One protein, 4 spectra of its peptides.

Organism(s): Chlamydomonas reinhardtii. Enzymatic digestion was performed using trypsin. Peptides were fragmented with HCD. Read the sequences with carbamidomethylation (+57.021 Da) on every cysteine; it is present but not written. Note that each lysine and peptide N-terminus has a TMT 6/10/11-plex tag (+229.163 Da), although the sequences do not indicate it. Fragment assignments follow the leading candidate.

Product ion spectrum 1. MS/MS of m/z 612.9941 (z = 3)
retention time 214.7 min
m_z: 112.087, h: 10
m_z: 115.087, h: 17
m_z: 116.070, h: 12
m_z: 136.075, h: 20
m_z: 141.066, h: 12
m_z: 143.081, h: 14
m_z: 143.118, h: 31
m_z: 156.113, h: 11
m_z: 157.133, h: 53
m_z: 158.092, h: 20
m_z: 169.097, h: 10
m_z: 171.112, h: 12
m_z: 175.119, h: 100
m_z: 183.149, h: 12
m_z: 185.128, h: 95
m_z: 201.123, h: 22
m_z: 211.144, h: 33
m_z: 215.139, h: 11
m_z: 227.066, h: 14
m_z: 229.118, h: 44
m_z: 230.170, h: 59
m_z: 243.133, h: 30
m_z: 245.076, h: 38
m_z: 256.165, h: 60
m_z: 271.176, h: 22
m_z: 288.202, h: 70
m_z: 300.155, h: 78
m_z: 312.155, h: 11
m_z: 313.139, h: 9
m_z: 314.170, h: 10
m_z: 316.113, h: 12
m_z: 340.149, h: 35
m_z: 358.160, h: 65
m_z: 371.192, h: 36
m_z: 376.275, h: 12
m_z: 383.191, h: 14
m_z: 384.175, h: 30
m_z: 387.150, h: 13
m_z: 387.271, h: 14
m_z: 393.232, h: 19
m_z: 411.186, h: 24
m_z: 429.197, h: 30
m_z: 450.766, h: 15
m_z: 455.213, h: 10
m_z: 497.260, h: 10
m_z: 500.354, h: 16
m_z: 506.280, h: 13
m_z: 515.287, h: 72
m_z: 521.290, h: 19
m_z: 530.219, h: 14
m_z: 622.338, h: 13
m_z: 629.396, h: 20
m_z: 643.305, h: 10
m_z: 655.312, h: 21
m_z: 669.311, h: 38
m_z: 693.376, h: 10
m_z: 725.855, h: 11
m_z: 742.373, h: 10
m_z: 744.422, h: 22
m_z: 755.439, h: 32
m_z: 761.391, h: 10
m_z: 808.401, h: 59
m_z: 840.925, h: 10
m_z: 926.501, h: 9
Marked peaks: 112.087 immonium R-NH3; 136.075 immonium Y; 158.092 y1-NH3; 175.119 y1; 230.170 intact tag; 271.176 y2-NH3; 288.202 y2; 316.113 internal ADE; 340.149 internal DEI-H2O; 358.160 internal DEI; 387.271 y3; 393.232 b1; 450.766 y7 2+; 500.354 y4; 506.280 y8-H2O 2+; 515.287 y8 2+; 521.290 b2; 530.219 internal ERDE; 622.338 b3; 629.396 y5; 669.311 b9 2+; 693.376 b4; 725.855 b10 2+; 744.422 y6; 808.401 b5
Potential peptides:
- YQTADERDEIVLR (secure, 99%)

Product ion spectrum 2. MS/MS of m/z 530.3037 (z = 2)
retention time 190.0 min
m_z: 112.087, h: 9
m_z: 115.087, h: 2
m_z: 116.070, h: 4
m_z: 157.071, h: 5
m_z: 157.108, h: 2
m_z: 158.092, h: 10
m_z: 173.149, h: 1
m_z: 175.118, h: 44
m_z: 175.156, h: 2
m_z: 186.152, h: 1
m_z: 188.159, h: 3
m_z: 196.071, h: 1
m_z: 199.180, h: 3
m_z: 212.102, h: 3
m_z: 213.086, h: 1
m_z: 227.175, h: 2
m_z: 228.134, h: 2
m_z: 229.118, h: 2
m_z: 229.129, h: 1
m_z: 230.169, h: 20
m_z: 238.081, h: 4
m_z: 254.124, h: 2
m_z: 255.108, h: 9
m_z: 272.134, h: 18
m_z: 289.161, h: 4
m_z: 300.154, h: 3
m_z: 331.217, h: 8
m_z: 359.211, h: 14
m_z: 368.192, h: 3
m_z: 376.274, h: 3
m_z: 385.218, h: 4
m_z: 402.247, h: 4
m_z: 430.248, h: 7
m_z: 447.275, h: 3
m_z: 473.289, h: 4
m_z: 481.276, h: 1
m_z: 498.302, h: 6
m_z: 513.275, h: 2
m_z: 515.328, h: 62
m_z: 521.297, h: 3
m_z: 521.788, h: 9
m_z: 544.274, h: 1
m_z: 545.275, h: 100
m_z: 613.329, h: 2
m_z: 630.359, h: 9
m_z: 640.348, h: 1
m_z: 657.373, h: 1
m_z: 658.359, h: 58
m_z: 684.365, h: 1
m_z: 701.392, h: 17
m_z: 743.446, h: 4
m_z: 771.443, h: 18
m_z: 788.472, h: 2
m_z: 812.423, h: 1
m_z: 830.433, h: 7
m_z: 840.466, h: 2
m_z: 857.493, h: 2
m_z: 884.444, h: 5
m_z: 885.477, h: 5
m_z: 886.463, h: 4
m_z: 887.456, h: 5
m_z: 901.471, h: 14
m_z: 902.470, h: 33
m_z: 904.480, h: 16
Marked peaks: 112.087 immonium R-NH3; 157.108 y1-H2O; 158.092 y1-NH3; 175.118 y1; 199.180 internal LL-CO; 227.175 internal LL; 228.134 internal LN; 229.118 internal DL; 230.169 intact tag; 272.134 y2-NH3; 289.161 y2; 300.154 internal ADL; 331.217 a1; 359.211 b1; 385.218 y3-NH3; 402.247 y3; 430.248 b2; 498.302 y4-NH3; 515.328 y4; 521.297 precursor-H2O 2+; 521.788 precursor-NH3 2+; 545.275 b3; 613.329 y5-NH3; 630.359 y5; 640.348 b4-H2O; 658.359 b4; 684.365 y6-NH3; 701.392 y6; 743.446 a5; 771.443 b5; 857.493 a6; 885.477 b6
Potential peptides:
- EADLLNR (secure, 99%)

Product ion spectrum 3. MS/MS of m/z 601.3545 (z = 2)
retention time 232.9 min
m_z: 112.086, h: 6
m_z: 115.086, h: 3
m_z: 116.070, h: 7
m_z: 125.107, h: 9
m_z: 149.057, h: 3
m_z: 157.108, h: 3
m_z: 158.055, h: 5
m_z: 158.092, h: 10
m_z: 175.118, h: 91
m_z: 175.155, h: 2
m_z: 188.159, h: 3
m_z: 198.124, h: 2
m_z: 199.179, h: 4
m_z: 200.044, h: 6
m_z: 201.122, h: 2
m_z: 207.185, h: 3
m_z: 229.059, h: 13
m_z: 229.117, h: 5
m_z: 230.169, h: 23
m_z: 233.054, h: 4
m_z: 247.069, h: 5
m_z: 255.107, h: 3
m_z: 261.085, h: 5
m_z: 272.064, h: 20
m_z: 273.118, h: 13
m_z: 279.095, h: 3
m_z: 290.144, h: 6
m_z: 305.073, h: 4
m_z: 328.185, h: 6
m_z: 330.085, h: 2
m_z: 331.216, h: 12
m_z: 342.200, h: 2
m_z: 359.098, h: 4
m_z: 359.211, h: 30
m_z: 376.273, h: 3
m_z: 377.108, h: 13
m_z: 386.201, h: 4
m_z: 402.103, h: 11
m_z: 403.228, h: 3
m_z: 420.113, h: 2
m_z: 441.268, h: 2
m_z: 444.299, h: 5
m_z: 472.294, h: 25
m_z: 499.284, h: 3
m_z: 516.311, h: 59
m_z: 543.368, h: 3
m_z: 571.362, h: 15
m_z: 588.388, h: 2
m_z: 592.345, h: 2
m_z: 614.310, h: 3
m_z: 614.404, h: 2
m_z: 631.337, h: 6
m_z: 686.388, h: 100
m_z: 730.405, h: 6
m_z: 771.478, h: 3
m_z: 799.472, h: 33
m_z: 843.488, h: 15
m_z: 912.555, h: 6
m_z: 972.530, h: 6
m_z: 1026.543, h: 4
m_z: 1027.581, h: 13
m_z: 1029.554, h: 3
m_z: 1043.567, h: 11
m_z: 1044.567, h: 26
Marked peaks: 112.086 immonium R-NH3; 157.108 y1-H2O; 158.092 y1-NH3; 175.118 y1; 201.122 internal DL-CO; 229.117 internal DL; 230.169 intact tag; 273.118 y2-NH3; 290.144 y2; 328.185 internal LVD; 331.216 a1; 342.200 internal DLI; 359.211 b1; 386.201 y3-NH3; 403.228 y3; 441.268 internal LVDL; 444.299 a2; 472.294 b2; 499.284 y4-NH3; 516.311 y4; 543.368 a3; 571.362 b3; 592.345 precursor-H2O 2+; 614.310 y5-NH3; 631.337 y5; 686.388 b4; 730.405 y6; 771.478 a5; 799.472 b5; 843.488 y7; 912.555 b6; 1027.581 b7
Potential peptides:
- ELVDLIDR (secure, 99%)

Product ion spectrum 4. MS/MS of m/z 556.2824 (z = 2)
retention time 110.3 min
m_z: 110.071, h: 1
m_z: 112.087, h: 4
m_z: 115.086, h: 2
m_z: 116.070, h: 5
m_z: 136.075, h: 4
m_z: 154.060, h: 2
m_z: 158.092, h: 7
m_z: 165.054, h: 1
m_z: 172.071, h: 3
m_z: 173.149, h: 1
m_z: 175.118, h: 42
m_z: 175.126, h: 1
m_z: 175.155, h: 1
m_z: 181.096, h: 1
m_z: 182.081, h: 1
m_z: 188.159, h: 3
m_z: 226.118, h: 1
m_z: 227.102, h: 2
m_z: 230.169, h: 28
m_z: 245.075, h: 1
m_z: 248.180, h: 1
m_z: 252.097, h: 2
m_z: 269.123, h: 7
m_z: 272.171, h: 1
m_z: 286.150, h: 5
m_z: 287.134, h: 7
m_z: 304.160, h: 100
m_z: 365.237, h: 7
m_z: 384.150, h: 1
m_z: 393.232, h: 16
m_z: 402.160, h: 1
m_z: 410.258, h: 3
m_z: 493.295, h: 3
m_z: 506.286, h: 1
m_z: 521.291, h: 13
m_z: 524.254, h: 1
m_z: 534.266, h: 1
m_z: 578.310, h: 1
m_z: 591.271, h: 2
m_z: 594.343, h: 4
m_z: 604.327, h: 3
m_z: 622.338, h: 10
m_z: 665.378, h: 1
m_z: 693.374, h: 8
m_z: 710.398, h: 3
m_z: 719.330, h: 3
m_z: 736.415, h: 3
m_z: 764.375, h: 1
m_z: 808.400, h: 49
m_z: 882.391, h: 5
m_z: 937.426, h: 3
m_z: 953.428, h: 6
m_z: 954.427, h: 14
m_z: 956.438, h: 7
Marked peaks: 112.087 immonium R-NH3; 136.075 immonium Y; 158.092 y1-NH3; 175.118 y1; 230.169 intact tag; 245.075 internal DE; 286.150 y2-H2O; 287.134 y2-NH3; 304.160 y2; 365.237 a1; 393.232 b1; 402.160 y3-NH3; 493.295 a2; 521.291 b2; 591.271 y5; 594.343 a3; 604.327 b3-H2O; 622.338 b3; 665.378 a4; 693.374 b4; 719.330 y6; 808.400 b5
Potential peptides:
- YQTADER (secure, 99%)

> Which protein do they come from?
IQ motif and ubiquitin-like domain-containing protein (CHLRE_12g502000v5, A0A2K3D359).

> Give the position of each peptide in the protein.
YQTADER (393-399), YQTADERDEIVLR (393-405), ELVDLIDR (602-609), EADLLNR (610-616).

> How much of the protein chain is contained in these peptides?
4% of the sequence (28 out of 682 residues).